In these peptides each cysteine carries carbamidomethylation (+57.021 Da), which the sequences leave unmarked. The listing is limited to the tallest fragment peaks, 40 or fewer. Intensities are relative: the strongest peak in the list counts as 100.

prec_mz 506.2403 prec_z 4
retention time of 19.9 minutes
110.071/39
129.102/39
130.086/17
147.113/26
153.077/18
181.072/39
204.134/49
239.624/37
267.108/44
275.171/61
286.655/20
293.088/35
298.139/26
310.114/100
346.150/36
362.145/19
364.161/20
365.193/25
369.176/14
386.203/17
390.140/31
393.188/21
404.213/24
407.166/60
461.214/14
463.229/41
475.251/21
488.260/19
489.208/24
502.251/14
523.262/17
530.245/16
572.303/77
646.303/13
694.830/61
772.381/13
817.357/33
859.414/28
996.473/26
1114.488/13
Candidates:
1. [Carbamyl]-HEPVQPSAHHSAEPAEAGK (0.99)
PTMs: carbamylation on the N-terminus; Theoretical neutral mass: 2020.9351 Da; Intensity explained: 66%; Cleavages seen: 14 of 18; Organism: Homo sapiens; Neutral mass: 2020.932 Da; Stretches of unproven order: V4-Q5, S7-H9, A12-E13
Ions assigned: H immonium 110.071, y1-H2O 129.102, y1-NH3 130.086, y1 147.113, a1 153.077, b1 181.072, y2 204.134, y3 275.171, y6²⁺ 286.655, internal-AEP 298.139, b2 310.114, internal-AEPA 369.176, y4-H2O 386.203, internal-PSAH 393.188, y4 404.213, b3 407.166, y5 475.251, internal-PSAHH 530.245, y6 572.303, y13²⁺ 646.303, y14²⁺ 694.830, y8 772.381, y9 859.414, y10 996.473

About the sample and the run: Sample from Homo sapiens. Recorded for this sample: clinical group: histologically normal; time: adult; material: B cells; extract: basic reversed-phase peptide fractionation; method: basic reversed-phase fractionation, LTQ Orbitrap Elite; fraction: 12. For digestion, trypsin was used. Fragmentation type: HCD.